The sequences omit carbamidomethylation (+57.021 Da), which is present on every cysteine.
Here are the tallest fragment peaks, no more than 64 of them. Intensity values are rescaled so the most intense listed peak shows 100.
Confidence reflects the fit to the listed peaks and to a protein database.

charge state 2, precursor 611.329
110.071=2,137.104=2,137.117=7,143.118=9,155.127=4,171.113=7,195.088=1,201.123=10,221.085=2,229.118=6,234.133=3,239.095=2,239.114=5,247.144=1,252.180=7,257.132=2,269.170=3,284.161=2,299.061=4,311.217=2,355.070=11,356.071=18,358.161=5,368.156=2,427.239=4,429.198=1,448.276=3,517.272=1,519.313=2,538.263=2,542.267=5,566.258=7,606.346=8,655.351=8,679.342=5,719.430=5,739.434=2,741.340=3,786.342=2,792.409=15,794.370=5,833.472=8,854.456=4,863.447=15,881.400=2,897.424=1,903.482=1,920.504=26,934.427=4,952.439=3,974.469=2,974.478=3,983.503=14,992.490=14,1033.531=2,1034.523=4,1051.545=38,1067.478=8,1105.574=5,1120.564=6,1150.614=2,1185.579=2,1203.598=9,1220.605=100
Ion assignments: y10 = 1051.545, y9 = 920.504, a2 = 143.118, y6 = 606.346, y8 = 833.472, y1-H2O = 137.117, b2 = 171.113, y7 = 719.430, y1 = 155.127, y10-NH3 = 1034.523, y4 = 448.276, y11 = 1150.614, y3 = 311.217, y5 = 519.313, y10-H2O = 1033.531, H immonium = 110.071, y10-H2O^2 = 517.272, y9-NH3 = 903.482
Ranked matches:
* AVMSNLSAHGVK(+8) (firm, 99%)
Elemental formula: C45[13C]6H88N14[15N]2O16S; Monoisotopic mass: 1220.6427 Da; Backbone bonds with an ion: 10 of 11; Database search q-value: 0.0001; Protein: Stalled ribosome sensor GCN1 (GCN1, Q92616)

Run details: Sample organism: Homo sapiens. Digestion was done with trypsin. The instrument was Orbitrap Fusion Lumos. Peaks come from MaxQuant's processed lists, in which most multiply charged fragments are given as 1+.